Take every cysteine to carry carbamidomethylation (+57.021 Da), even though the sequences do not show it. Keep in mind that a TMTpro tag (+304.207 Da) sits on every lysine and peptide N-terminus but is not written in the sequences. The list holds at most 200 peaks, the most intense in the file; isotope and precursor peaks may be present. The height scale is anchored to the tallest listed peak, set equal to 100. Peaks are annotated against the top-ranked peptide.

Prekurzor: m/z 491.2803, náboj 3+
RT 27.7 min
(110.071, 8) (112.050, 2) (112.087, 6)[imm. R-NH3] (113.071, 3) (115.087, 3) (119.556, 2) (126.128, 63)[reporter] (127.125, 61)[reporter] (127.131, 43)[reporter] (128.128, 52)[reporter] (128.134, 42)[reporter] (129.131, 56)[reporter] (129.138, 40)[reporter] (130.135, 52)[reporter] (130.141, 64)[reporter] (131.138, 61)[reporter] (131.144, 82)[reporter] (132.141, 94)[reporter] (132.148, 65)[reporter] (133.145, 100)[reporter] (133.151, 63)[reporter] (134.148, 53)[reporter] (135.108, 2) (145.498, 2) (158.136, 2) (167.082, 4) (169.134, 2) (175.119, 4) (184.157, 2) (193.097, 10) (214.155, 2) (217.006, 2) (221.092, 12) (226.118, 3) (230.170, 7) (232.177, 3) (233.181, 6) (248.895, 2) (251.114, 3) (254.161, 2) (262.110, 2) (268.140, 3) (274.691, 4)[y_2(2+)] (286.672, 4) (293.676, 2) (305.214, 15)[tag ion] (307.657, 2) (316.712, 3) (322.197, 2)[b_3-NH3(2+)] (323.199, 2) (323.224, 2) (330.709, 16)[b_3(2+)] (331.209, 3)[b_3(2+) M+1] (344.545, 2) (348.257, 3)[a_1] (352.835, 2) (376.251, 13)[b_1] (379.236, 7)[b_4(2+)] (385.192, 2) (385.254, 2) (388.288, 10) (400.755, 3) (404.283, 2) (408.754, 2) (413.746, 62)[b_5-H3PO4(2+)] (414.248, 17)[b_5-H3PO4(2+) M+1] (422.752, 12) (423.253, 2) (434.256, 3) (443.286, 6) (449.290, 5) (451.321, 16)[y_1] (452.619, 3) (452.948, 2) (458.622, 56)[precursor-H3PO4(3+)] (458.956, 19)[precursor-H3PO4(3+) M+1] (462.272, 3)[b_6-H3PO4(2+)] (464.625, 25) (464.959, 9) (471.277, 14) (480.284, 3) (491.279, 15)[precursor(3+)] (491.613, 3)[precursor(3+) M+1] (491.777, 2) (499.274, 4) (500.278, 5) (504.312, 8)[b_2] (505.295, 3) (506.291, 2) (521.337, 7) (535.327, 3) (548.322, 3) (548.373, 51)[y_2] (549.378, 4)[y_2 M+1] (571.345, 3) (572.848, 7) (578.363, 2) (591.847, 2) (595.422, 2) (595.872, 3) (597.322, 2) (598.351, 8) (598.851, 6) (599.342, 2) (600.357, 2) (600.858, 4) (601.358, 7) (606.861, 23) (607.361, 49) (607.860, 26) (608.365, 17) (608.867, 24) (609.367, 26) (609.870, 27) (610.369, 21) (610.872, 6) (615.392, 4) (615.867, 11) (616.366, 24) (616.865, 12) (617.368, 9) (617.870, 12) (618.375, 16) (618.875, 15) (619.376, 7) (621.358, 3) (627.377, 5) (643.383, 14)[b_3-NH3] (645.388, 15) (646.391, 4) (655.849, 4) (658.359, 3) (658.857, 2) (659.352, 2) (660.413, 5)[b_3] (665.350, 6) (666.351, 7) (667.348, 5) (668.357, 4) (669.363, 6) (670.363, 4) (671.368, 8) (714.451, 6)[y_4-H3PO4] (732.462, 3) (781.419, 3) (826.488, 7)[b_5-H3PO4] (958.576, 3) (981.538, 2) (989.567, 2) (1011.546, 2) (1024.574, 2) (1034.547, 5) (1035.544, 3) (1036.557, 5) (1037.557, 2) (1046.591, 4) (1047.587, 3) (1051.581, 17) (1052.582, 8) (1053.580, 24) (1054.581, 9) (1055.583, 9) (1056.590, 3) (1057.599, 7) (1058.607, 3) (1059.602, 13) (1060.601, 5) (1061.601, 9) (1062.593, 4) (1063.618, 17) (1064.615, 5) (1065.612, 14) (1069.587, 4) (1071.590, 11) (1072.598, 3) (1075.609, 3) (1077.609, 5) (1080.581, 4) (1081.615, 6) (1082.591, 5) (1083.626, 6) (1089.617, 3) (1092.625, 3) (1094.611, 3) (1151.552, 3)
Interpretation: AQRPS[+79.9663]PK
Confidence: almost certain, 99%
Formula: C49[13C]14H109N14[15N]4O19P
Precursor mass error: -1.0 ppm
Share of listed intensity explained: 59%
Cleavages seen: 6 of 6
Protein match: Protein capicua homolog (CIC, Q96RK0)
Species: Homo sapiens
Observed mass: 1470.819 Da
Order taken from the database: none

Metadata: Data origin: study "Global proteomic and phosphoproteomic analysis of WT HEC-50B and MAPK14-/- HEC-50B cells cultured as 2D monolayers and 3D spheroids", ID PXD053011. The sample analysed here came from Homo sapiens. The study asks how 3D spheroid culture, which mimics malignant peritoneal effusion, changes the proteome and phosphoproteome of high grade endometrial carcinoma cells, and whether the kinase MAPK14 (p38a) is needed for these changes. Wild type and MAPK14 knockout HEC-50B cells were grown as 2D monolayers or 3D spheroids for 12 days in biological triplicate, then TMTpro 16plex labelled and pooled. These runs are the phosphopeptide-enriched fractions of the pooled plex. Recorded for this sample: strain: HEC-50B; material: cells; time: 12 days culture; extract: phosphopeptides (Fe-NTA enrichment); mixed conditions: wild type and MAPK14 knockout, 2D monolayer and 3D spheroid; fraction: 2. Enzymatic digestion was performed using trypsin. The instrument was Orbitrap Exploris 480, and the fragmentation method was HCD.